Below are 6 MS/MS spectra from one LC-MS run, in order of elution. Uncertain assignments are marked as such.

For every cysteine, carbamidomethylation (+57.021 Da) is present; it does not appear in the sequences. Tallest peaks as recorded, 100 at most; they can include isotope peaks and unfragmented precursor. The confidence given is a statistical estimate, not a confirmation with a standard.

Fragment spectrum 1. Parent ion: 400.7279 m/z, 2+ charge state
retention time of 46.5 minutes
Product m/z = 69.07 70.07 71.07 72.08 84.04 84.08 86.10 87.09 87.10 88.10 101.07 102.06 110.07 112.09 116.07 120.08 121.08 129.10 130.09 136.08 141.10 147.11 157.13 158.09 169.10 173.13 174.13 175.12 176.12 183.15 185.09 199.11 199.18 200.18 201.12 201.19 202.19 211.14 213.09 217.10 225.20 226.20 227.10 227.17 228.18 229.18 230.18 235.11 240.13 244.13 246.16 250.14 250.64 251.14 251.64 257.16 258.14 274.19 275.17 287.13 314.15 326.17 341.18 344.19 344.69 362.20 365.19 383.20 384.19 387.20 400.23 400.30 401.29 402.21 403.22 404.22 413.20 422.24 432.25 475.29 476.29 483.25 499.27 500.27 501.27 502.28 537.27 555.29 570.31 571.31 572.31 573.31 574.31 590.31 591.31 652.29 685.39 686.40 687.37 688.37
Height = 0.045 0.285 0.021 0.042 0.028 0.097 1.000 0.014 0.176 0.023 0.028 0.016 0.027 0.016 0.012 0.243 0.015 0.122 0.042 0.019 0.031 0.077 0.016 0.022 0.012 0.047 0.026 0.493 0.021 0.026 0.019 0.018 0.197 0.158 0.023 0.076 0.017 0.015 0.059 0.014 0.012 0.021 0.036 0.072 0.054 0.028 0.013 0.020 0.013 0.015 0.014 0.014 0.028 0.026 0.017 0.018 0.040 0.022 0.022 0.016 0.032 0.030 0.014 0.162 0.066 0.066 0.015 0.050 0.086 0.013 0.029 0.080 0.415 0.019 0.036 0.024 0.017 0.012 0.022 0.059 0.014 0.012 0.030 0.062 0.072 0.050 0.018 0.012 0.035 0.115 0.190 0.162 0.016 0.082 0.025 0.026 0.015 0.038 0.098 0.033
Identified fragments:
  147.11 y1 +K
  275.17 y2 +Q
  362.20 y3 +S
  475.29 y4 +I
  590.31 y5 +D
  687.37 y6 +P
  344.19 y6++
  211.14 b2 +IP
  326.17 b3 +D
  129.10 y1-H2O
  130.09 y1-NH3
  257.16 y2-H2O
  258.14 y2-NH3
  183.15 a2
  173.13 internal IS-CO
  185.09 internal PD-CO
  201.12 internal IS
  213.09 internal PD
  413.20 internal PDIS
  70.07 immonium P
  84.04 immonium Q-NH3
  84.08 immonium K-NH3
  86.10 immonium L/I
  101.07 immonium Q
  71.07 immonium P M+1
  87.10 immonium L/I M+1
  88.10 immonium L/I M+2
  344.69 y6++ M+1
  476.29 y4 M+1
  591.31 y5 M+1
  688.37 y6 M+1
Candidates: {"IPDISQK": "95%"}

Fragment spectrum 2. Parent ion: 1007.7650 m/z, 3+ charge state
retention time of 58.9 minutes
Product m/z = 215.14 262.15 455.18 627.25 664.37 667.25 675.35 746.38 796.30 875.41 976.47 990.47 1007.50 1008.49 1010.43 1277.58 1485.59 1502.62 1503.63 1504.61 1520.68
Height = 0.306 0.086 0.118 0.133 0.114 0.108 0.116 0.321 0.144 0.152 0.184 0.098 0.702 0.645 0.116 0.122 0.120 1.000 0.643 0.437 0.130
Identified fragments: none made
Candidates: no reliable match

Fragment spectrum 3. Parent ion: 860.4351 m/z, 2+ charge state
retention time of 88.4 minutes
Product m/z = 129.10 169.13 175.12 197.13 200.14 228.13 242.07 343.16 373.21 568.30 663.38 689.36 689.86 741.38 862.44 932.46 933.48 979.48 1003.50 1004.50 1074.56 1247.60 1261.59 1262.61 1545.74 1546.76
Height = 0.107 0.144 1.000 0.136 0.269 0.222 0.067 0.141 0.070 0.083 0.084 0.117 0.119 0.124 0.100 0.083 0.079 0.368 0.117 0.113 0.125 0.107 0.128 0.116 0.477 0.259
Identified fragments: none made
Candidates: unknown

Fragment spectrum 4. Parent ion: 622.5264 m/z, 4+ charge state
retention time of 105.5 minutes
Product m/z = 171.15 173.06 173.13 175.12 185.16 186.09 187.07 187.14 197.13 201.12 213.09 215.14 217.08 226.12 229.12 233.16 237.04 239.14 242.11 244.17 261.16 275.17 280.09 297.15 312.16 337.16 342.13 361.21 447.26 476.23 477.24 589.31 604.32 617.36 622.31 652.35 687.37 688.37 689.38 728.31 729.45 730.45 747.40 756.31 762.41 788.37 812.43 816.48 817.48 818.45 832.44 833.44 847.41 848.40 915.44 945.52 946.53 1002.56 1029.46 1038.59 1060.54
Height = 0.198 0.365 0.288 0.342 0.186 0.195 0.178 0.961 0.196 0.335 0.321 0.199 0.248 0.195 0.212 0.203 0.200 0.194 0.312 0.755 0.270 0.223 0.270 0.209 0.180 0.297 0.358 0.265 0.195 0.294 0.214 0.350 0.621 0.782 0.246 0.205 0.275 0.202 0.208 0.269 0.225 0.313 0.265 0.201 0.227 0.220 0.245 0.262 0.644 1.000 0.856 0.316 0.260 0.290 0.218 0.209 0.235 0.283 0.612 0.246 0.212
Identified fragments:
  361.21 y3 +VDK
  476.23 y4 +D
  604.32 y5 +K
  832.44 y7 +DL
  945.52 y8 +I
  1060.54 y9 +D
  173.06 b2 +DG
  833.44 y7 M+1
  946.53 y8 M+1
Candidates: {"DGSGDSHPDFPEDADIDLKDVDK": "90%"}

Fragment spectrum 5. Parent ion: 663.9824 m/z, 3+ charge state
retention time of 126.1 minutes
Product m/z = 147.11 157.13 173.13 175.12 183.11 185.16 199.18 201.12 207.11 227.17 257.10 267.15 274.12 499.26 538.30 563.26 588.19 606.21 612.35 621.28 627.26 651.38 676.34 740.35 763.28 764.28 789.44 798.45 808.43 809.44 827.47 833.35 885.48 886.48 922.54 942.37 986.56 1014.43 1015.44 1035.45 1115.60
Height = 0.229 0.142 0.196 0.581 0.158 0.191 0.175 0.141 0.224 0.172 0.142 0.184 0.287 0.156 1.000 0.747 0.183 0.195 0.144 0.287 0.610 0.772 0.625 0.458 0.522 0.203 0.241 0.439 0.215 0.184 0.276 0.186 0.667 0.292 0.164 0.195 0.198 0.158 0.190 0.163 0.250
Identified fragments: none made
Candidates: no reliable match

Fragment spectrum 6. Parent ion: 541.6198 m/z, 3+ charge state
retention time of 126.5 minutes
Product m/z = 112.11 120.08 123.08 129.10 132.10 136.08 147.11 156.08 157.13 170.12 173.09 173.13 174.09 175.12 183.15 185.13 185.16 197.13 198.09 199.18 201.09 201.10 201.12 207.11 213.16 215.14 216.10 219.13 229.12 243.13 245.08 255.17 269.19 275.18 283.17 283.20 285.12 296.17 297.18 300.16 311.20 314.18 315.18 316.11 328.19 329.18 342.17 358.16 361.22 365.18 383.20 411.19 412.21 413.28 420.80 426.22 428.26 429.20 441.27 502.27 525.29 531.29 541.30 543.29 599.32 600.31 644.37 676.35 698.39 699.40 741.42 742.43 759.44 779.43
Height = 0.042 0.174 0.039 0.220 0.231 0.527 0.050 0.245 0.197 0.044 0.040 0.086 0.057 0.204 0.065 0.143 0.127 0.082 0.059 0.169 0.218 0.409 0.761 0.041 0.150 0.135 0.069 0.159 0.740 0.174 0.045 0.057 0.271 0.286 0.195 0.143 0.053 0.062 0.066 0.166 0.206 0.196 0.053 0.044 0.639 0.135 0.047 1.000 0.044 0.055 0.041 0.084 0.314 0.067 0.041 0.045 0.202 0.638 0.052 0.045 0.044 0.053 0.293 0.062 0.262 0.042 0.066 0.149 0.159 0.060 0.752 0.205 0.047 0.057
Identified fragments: none made
Candidates: no reliable match

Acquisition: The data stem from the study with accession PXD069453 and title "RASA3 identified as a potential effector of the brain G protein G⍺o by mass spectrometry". Source organism: Mus musculus. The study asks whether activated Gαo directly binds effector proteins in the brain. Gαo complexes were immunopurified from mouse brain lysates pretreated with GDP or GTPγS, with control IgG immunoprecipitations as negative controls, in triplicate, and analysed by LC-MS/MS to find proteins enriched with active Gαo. Experimental condition: material: whole brain lysate immunoprecipitate; treatment: anti-Gαo IP, GDP; dose: 100 µM nucleotide; extract: gel plug in-gel tryptic digest. Enzyme: trypsin. Note that the instrument was Q Exactive Plus.